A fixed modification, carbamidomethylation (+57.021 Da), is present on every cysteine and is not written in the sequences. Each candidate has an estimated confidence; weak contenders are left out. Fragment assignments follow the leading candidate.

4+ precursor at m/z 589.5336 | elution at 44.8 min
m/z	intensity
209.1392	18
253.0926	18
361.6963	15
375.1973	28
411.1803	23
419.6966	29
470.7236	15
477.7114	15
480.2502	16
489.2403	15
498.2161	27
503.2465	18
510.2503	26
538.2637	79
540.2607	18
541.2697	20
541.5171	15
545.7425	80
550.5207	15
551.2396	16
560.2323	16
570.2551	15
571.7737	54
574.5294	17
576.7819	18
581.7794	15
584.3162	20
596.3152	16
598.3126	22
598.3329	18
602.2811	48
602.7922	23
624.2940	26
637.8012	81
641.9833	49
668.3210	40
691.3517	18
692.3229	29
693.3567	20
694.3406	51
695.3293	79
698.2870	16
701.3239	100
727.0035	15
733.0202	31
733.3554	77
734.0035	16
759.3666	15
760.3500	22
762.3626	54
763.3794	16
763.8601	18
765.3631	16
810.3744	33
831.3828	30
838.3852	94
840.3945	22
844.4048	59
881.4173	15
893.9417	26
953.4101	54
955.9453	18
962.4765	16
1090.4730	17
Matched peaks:
375.1973 → y3
538.2637 → y4
701.3239 → y5
838.3852 → y6
419.6966 → y6++
953.4101 → y7
1090.4730 → y8
545.7425 → y8++
602.2811 → y9++
637.8012 → y10++
694.3406 → y11++
844.4048 → y13++
893.9417 → y14++
962.4765 → y15++
641.9833 → y15+++
695.3293 → y16+++
733.0202 → y17+++
571.7737 → y18++++
668.3210 → b6
831.3828 → b7
541.2697 → b9++
576.7819 → b10++
759.3666 → b13++
411.1803 → y6-NH3++
551.2396 → b5-H2O
253.0926 → internal-HD
498.2161 → internal-SLCH
510.2503 → internal-LCHV
560.2323 → internal-CHVY
733.3554 → y17+++ M+1
Leading candidate: ASLCHVYHLALHDHYYEAR, firm, 99%
Modifications: only the fixed ones
Elemental formula: C106H151N31O29S
Error: +1.6 ppm
Bond coverage: 16 of 18
Measured neutral mass: 2354.105 Da
Order not shown by the fragments: E17-R19

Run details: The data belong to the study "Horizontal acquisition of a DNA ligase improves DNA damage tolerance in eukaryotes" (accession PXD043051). Sample: Adineta vaga. Sample details: material: whole animal soluble protein extract. Protein cleavage by trypsin. The spectra were recorded on timsTOF Pro.